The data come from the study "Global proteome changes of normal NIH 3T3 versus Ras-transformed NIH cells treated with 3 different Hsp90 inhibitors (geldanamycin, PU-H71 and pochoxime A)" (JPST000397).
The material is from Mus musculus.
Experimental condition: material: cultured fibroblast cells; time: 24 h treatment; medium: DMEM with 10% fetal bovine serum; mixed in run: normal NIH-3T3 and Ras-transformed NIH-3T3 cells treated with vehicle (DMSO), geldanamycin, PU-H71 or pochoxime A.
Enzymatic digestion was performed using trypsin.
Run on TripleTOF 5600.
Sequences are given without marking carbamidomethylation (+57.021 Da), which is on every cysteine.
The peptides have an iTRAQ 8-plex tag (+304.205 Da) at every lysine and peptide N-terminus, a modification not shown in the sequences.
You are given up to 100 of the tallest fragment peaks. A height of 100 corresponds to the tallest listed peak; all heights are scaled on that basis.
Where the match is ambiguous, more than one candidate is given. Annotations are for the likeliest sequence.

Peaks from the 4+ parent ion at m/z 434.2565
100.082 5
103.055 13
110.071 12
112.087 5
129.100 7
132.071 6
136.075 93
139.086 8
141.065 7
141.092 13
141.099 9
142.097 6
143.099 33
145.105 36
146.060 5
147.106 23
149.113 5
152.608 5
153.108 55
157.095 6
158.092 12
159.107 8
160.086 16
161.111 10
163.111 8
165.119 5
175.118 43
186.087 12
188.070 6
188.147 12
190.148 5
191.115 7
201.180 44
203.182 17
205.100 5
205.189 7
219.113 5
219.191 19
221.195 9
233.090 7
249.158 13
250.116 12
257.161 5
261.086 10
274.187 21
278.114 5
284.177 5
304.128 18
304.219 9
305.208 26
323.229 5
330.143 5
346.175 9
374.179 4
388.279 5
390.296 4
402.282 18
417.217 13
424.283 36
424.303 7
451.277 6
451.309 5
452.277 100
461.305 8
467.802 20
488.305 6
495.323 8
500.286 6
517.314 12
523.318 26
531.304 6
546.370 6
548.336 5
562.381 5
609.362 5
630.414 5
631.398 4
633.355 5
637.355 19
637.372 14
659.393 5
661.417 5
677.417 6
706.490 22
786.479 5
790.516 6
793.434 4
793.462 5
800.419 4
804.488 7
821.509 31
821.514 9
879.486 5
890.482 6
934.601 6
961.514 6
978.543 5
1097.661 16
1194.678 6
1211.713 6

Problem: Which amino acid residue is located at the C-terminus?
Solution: Arginine, R.

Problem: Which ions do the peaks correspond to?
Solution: Imm-R-17 112.087, Imm-Y 136.075, y1-17 158.092, y1 175.118, y2-17 257.161, y2 274.187, a1 424.283, b1 452.277, y5^2 467.802, a2 495.323, b2 523.318, a3 609.362, y8-17^2 633.355, b3 637.355, internal-IDK 661.417, y3 706.490, b4 800.419, y4-17 804.488, y4 821.514, y5 934.601, y6 1097.661, y7-17 1194.678, y7 1211.713

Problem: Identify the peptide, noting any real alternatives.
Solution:
* FANYIDKVR (99%)

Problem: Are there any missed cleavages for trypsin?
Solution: n = 1; after K7.

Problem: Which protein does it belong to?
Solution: Vimentin (Vim, P20152), residues 114 to 122.

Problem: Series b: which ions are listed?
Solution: b1, b2, b3 and b4.